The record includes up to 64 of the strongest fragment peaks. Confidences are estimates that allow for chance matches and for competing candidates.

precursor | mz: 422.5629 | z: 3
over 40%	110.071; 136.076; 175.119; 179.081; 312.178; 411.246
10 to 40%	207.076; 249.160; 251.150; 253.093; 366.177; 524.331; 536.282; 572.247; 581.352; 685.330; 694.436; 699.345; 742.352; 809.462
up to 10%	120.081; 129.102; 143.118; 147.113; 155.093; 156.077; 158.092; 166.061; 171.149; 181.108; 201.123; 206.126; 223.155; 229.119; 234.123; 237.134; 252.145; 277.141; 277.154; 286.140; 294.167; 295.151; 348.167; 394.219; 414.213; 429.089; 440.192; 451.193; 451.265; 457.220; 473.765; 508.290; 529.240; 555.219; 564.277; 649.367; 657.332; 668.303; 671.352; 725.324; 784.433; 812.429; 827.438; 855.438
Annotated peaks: {"411.246": "y3", "312.178": "y2", "136.076": "Imm-Y", "110.071": "Imm-H", "179.081": "a1", "175.119": "y1", "742.352": "b6", "809.462": "y7", "581.352": "y5", "253.093": "int(HD)", "694.436": "y6", "207.076": "b1", "251.150": "int(LH)", "572.247": "b4", "366.177": "int(LHD)", "524.331": "y4", "685.330": "b5", "201.123": "int(DL-28)", "295.151": "y2-17", "457.220": "b3", "223.155": "int(LH-28)", "394.219": "y3-17", "294.167": "y2-18", "237.134": "int(VH)", "855.438": "b7", "286.140": "int(DLG)", "473.765": "y8^2", "827.438": "a7", "657.332": "a5", "229.119": "int(DL)", "206.126": "y3^2", "158.092": "y1-17"}
Peptide matches:
1. [+43.0058]-YLHDLGIVHR	0.99
Modified residues: carbamylation on the N-terminus | Error: -0.6 ppm | Explained intensity: 83% | Backbone bonds with an ion: 9 of 9 | Source protein: Calcium/calmodulin-dependent protein kinase type 1 (CAMK1, Q14012) | Location: 131-140 | Organism: Homo sapiens | Observed mass: 1264.667 Da | Order taken from the database: none

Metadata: Taxonomy: Homo sapiens. Experimental condition: clinical group: histologically normal; time: adult; material: platelets; extract: basic reversed-phase peptide fractionation; method: basic reversed-phase fractionation, LTQ Orbitrap Velos; fraction: 21. enzyme=trypsin. Fragmentation mode: HCD.